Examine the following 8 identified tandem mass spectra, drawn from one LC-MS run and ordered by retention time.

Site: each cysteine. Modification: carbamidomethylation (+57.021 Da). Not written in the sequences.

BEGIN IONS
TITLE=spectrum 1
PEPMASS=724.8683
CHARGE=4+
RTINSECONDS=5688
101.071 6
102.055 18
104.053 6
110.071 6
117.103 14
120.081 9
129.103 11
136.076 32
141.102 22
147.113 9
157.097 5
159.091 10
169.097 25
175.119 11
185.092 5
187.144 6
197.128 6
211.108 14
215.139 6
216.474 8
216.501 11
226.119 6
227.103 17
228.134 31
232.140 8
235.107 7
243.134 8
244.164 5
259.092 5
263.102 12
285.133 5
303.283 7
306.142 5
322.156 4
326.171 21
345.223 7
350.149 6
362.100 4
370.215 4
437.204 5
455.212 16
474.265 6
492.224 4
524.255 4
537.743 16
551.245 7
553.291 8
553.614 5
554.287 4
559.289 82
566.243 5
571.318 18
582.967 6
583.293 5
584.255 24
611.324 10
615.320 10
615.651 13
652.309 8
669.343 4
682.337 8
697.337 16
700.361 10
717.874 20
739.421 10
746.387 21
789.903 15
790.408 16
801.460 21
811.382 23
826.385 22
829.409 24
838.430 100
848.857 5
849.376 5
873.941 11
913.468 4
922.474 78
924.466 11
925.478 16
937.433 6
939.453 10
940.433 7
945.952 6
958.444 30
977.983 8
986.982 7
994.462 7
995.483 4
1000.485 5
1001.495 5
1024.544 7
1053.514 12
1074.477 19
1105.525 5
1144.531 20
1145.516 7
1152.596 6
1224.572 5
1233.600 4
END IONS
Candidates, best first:
* VQPEVEELEPAPSGPGQQVADKHELGR, 99%
Modifications: none; Calculated monoisotopic mass: 2895.4363 Da; Intensity explained: 62%; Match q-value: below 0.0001; Protein: Synaptotagmin-5 (SYT5, O00445)
Matched peaks:
838.430 y16²⁺
559.289 y16³⁺
922.474 y18²⁺
228.134 b2
169.097 int(PA)
584.255 int(PEVEE)
811.382 b7
141.102 int(PA-CO)
746.387 y14²⁺
326.171 int(PEV)
717.874 y13²⁺
102.055 Imm-E
227.103 int(PE)
790.408 y15²⁺ iso1
925.478 y8
455.212 int(PEVE)
697.337 int(PEVEEL)
789.903 y15²⁺
211.108 b2-NH3
615.651 y18³⁺ iso1
1053.514 b9
924.466 b8
873.941 y17²⁺
175.119 y1
611.324 y5
739.421 y6
615.320 y18³⁺
682.337 b6
243.134 int(EL)
977.983 y19-H2O²⁺
553.291 b5
232.140 y2
1024.544 y9
345.223 y3
986.982 y19²⁺
582.967 y17³⁺
101.071 Imm-Q
110.071 Imm-H
215.139 int(EL-CO)
1152.596 y10
226.119 int(QP)
474.265 y4
157.097 int(PS-CO)
259.092 int(EE)
185.092 int(PS)
437.204 b4-NH3
913.468 y18-H2O²⁺
669.343 y12²⁺
370.215 y6²⁺

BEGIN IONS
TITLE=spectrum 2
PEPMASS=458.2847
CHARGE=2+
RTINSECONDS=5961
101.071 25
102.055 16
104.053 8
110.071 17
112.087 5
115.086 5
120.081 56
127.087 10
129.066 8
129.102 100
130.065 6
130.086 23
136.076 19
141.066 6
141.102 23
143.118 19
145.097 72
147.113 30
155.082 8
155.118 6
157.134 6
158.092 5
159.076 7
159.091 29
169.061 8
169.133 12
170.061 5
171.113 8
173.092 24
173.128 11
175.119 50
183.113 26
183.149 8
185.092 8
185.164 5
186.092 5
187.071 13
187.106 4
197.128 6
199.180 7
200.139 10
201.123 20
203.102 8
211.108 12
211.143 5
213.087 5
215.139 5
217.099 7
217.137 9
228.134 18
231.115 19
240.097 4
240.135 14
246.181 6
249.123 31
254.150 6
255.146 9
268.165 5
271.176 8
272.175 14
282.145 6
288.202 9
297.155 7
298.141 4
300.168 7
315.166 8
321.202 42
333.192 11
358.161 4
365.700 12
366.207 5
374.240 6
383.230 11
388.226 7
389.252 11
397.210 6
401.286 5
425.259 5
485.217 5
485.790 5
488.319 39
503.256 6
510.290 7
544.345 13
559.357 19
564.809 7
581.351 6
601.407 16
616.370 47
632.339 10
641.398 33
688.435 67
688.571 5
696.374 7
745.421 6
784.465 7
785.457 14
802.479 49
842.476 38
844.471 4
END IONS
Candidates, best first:
* INSLSLIR, 99%
Modifications: none; Calculated monoisotopic mass: 914.5549 Da; Intensity explained: 22%; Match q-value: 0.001; Protein: Hyccin 2 (HYCC2, Q8IXS8)
Matched peaks:
688.435 y6
175.119 y1
802.479 y7
488.319 y4
228.134 b2
601.407 y5
785.457 y7-NH3
211.108 b2-NH3
200.139 a2
288.202 y2
271.176 y2-NH3
315.166 b3
784.465 y7-H2O
297.155 b3-H2O
401.286 y3
112.087 Imm-R-NH3
158.092 y1-NH3
298.141 b3-NH3

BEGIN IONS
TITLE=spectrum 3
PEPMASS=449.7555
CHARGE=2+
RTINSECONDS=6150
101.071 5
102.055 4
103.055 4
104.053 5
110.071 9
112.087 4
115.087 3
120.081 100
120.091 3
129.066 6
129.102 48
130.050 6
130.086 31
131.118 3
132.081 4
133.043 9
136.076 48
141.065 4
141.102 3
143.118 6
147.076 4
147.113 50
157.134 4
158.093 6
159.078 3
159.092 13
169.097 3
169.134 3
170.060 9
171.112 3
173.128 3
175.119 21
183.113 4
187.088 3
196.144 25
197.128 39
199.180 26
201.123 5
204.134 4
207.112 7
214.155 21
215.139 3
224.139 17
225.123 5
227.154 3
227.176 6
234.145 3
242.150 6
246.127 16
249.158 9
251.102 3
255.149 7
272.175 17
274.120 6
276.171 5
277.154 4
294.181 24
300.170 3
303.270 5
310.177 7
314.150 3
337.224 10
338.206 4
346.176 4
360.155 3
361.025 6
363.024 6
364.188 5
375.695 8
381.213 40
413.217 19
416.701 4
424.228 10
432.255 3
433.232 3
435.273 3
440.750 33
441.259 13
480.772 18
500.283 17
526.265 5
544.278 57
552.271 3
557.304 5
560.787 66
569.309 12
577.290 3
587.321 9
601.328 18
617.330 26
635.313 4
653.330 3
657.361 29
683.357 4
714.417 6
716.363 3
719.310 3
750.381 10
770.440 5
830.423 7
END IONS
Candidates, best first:
* QLLYSFK, 99%
Modifications: none; Calculated monoisotopic mass: 897.4960 Da; Intensity explained: 51%; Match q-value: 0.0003; Protein: FSD1-like protein (FSD1L, Q9BXM9)
Matched peaks:
120.081 Imm-F
544.278 y4
147.113 y1
136.076 Imm-Y
129.102 y1-H2O
381.213 y3
440.750 p-H2O²⁺
130.086 y1-NH3
657.361 y5
199.180 int(LL-CO)
294.181 y2
214.155 a2
500.283 b4-H2O
224.139 b2-H2O
337.224 b3-H2O
587.321 b5-H2O
227.176 int(LL)
242.150 b2
101.071 a1
526.265 y4-H2O
276.171 y2-H2O
225.123 b2-NH3
770.440 y6
364.188 y3-NH3
277.154 y2-NH3
338.206 b3-NH3
251.102 int(YS)

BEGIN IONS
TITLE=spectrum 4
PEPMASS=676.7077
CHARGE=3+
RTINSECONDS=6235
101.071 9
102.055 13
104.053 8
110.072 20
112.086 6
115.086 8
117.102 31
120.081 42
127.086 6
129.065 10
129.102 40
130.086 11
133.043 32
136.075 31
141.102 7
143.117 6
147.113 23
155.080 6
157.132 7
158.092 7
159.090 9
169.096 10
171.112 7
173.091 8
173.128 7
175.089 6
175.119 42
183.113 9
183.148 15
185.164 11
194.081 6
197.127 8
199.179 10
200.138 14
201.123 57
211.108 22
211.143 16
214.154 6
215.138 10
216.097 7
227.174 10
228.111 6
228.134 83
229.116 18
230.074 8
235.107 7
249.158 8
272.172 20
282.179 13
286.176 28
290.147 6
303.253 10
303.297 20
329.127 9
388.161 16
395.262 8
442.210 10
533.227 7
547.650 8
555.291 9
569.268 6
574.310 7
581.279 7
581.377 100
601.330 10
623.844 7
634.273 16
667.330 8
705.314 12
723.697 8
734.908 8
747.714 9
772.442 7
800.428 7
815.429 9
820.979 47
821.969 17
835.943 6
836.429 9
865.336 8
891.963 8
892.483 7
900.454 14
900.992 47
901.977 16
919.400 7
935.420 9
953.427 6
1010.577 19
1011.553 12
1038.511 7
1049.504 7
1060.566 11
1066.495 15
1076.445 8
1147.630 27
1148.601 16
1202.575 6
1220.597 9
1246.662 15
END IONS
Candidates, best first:
* VQCPALIVHGEKDPLVPR, 99%
Modifications: only the fixed ones; Calculated monoisotopic mass: 2027.0986 Da; Intensity explained: 40%; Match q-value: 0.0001; Protein: Serine hydrolase BPHL (BPHL, Q86WA6)
Matched peaks:
581.377 y5
228.134 b2
900.992 y16²⁺
820.979 y15²⁺
175.119 y1
133.043 Imm-C(cam)
1147.630 y10
211.108 b2-NH3
110.072 Imm-H
272.172 y2
1010.577 y9
388.161 b3
200.138 a2
282.179 int(PAL)
102.055 Imm-E
442.210 int(CPAL)
329.127 int(CPA)
101.071 Imm-Q
395.262 int(PALI)
158.092 y1-NH3
574.310 y10²⁺
772.442 y14²⁺
623.844 y11²⁺
892.483 y16-NH3²⁺
112.086 Imm-R-NH3

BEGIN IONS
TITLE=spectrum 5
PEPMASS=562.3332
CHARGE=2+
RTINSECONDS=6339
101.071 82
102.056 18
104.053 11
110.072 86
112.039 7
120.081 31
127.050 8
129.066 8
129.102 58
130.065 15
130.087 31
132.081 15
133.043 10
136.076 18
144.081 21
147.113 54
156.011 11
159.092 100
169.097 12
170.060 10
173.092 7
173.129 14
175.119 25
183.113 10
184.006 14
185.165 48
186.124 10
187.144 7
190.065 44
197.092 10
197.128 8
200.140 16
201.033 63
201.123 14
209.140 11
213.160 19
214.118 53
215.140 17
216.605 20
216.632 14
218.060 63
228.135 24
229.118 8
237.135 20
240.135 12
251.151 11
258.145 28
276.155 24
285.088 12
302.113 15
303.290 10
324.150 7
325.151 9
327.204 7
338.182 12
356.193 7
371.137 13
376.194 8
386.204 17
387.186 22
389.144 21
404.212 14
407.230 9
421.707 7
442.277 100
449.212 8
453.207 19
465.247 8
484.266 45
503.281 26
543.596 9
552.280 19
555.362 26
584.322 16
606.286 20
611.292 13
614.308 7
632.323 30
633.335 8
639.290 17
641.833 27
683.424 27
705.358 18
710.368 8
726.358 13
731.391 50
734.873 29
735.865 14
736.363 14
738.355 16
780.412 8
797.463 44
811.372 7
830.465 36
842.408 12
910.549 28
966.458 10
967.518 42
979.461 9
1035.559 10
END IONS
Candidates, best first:
* VNLNQIPLGR, 99%
Modifications: none; Calculated monoisotopic mass: 1122.6509 Da; Intensity explained: 20%; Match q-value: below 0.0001; Protein: SPRY domain-containing protein 7 (SPRYD7, Q5W111)
Matched peaks:
442.277 y4
101.071 Imm-Q
214.118 b2
797.463 y7
910.549 y8
683.424 y6
555.362 y5
175.119 y1
552.280 b5-NH3
186.124 a2
197.092 b2-NH3
327.204 b3
Probably mixed in: GCWDSIHVVEVQEK/3 at m/z 562.60, with y1 147.113, b2 218.060, y2 276.155, y3 404.212, y4 503.281, y5 632.323, y6 731.391, y7 830.465, y8 967.518

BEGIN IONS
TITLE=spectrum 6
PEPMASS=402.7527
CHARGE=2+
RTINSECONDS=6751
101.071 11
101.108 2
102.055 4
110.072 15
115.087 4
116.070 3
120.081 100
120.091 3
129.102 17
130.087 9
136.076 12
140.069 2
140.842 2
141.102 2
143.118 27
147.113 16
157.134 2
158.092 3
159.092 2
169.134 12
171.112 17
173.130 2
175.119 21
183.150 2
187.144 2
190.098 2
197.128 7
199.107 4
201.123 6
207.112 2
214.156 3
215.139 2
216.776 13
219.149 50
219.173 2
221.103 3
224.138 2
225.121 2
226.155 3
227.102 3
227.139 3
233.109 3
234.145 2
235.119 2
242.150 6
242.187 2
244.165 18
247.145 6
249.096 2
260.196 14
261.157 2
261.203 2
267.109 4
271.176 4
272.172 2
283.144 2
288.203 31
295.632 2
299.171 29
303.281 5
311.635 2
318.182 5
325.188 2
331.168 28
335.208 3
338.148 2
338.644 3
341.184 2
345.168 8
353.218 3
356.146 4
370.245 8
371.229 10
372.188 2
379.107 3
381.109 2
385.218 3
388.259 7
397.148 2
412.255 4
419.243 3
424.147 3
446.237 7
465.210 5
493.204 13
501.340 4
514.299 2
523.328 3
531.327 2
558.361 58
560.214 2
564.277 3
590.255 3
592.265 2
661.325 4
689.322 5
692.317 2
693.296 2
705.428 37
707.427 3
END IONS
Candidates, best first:
* VFGIQLK, 99%
Modifications: none; Calculated monoisotopic mass: 803.4905 Da; Intensity explained: 50%; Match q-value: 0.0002; Protein: Melanoma-associated antigen D2 (MAGED2, Q9UNF1)
Matched peaks:
120.081 Imm-F
558.361 y5
219.149 a2
705.428 y6
299.171 int(GIQ)
129.102 y1-H2O
147.113 y1
260.196 y2
101.071 Imm-Q
371.229 y3-NH3
130.087 y1-NH3
370.245 y3-H2O
388.259 y3
446.237 int(FGIQ)
247.145 b2
318.182 int(FGI)
412.255 int(GIQL)
501.340 y4
353.218 y6²⁺
242.187 y2-H2O
101.108 Imm-K

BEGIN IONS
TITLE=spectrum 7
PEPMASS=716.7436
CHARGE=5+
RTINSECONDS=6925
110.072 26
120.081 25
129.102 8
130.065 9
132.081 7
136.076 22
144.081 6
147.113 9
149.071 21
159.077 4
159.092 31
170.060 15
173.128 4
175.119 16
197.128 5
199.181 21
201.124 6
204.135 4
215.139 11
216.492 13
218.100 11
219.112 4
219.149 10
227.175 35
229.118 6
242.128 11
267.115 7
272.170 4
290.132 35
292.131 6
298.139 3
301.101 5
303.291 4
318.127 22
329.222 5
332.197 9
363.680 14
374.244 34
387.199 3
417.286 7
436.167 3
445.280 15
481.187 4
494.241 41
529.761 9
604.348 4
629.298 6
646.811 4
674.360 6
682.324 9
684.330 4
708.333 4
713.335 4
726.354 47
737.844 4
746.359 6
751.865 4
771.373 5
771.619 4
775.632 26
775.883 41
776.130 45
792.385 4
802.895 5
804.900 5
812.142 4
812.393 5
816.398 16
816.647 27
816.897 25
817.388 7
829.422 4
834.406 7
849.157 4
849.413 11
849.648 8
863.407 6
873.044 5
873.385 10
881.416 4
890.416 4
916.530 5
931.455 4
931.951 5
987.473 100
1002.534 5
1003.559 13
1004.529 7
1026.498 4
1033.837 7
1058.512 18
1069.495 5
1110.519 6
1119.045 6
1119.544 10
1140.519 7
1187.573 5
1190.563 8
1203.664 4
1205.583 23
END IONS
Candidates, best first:
* WMYPSDRPLQSNDKEQLQAGWSVHPGGQPDR, 90%
Modifications: none; Calculated monoisotopic mass: 3578.6749 Da; Intensity explained: 24%; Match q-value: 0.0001; Protein: Rabphilin-3A (RPH3A, Q9Y2J0)
Matched peaks:
726.354 y7
290.132 a2
159.092 Imm-W
110.072 Imm-H
136.076 Imm-Y
318.127 b2
175.119 y1
363.680 y7²⁺
682.324 y13²⁺
1033.837 y28³⁺
629.298 y6
863.407 y8
746.359 y14²⁺
931.951 y17²⁺ iso1
802.895 y15²⁺
737.844 y14-NH3²⁺
713.335 p-NH3⁵⁺
646.811 y12²⁺
481.187 b3
708.333 y7-H2O
931.455 y17²⁺
387.199 y3
Probably mixed in: ILFAPGSEEAIER/2 at m/z 716.38, with b2 227.175, b3 374.244, b4 445.280, y8 890.416, y9 987.473, y10 1058.512, y11 1205.583

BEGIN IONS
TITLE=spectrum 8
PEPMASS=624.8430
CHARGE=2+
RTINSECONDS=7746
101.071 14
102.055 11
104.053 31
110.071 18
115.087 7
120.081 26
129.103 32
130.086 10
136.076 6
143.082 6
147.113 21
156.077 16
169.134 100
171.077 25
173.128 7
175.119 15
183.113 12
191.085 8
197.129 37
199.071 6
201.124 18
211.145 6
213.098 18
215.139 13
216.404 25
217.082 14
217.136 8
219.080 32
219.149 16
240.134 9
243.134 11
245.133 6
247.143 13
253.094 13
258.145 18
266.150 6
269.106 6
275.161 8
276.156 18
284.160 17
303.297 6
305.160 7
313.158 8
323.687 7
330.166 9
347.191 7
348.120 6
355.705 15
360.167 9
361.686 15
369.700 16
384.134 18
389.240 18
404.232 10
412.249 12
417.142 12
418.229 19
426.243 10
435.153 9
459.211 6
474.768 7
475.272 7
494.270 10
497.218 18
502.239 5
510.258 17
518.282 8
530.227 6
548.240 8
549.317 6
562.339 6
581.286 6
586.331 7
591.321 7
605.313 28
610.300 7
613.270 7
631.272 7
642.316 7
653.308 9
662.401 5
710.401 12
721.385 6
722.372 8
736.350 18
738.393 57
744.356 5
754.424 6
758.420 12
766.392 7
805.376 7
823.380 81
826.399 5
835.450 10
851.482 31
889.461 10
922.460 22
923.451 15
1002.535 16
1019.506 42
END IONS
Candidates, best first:
* FVLMATPNLSR, 90%
Modifications: none; Calculated monoisotopic mass: 1247.6696 Da; Intensity explained: 10%; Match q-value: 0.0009; Protein: Arf-GAP with GTPase, ANK repeat and PH domain-containing protein 1 (AGAP1, Q9UPQ3)
Matched peaks:
104.053 Imm-M
120.081 Imm-F
1002.535 y9
219.149 a2
175.119 y1
247.143 b2
758.420 y7
889.461 y8
586.331 y5
Probably mixed in: LKDHMLIPVSMSELEK/3 at m/z 624.00, with y1 147.113, y2 276.156, y3 389.240, b4 494.270, y4 518.282, y5 605.313, y6 736.350, b6 738.393, b7 851.482, y8 922.460, y9 1019.506

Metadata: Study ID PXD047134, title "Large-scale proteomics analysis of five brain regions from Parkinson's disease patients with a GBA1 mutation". Sample origin: Homo sapiens. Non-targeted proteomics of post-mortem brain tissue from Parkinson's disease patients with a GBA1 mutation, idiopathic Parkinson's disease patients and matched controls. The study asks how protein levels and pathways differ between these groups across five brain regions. Conditions of this sample: material: brain tissue; clinical group: idiopathic Parkinson's disease. Digest: trypsin. Spectra from Q Exactive HF, fragmentation method HCD.